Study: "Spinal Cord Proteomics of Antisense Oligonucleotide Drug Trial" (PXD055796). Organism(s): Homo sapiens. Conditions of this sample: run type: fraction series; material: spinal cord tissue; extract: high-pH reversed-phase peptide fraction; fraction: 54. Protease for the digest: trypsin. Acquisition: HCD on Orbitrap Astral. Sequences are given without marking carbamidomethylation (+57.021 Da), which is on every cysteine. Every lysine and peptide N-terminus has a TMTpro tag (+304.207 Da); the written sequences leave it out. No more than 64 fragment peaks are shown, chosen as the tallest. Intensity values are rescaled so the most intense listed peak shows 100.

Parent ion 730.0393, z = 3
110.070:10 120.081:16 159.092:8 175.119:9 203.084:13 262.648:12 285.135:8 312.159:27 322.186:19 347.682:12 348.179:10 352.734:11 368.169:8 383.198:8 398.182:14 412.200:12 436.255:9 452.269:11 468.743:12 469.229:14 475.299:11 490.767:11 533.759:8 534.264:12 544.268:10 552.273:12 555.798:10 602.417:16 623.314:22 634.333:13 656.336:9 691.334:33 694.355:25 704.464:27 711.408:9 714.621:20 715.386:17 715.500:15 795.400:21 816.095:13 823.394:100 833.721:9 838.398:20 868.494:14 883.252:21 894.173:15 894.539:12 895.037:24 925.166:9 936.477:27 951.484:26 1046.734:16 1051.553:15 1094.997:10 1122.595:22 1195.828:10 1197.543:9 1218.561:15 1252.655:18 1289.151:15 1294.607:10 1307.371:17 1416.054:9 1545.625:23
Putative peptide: CSAAEIMAVLFFHTMR, secure
Modifications: only the fixed ones
Elemental formula: C91[13C]7H155N23[15N]2O25S3
Calculated monoisotopic mass: 2187.0964 Da
Mass error: -0.1 ppm
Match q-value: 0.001
From protein: Transketolase (TKT, P29401)
Protein positions: 42-57
Organism: Homo sapiens
Termini: one end was not made by the enzyme
Order taken from the database: C1-S2, M7-V9, H13-M15
Marked peaks: y1 at 175.119, y4 at 544.268, y5 at 691.334, y6 at 838.398, y7 at 951.484, y10 at 1252.655, b2 at 552.273, b3 at 623.314, b4 at 694.355, b5 at 823.394, b6 at 936.477, b2-H2O at 534.264, a5 at 795.400, imm. H at 110.070, imm. F at 120.081